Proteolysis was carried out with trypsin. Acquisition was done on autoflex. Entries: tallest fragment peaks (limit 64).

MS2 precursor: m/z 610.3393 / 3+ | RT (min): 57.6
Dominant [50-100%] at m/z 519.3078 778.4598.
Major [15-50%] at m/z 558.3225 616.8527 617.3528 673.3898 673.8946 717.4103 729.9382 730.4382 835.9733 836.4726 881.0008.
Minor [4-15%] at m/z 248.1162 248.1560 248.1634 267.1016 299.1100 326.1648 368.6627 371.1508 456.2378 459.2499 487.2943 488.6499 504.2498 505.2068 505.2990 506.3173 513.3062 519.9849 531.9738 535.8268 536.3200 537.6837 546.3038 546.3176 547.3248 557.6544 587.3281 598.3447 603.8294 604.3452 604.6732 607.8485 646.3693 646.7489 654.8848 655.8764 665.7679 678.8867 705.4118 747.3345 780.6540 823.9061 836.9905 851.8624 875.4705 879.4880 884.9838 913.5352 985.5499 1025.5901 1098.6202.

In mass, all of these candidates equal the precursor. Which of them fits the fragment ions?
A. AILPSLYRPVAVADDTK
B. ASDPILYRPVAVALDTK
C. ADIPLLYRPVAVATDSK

Option: B; peptide: ASDPILYRPVAVALDTK. The number of matched b and y ions is 2 for A, 11 for B and 3 for C.

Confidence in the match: almost certain
Fragment annotation:
778.4598,y14++
519.3078,y14+++
730.4382,y13++ M+1
617.3528,y11++ M+1
673.8946,y12++ M+1
836.4726,y15++ M+1
616.8527,y11++
673.3898,y12++
729.9382,y13++
835.9733,y15++
717.4103,y7
557.6544,y15+++
879.4880,y16++
604.6732,precursor-NH3+++
913.5352,y9
604.3452,precursor-H2O+++
459.2499,y4-NH3
371.1508,b4
646.3693,y6
248.1634,y2
607.8485,y11-H2O++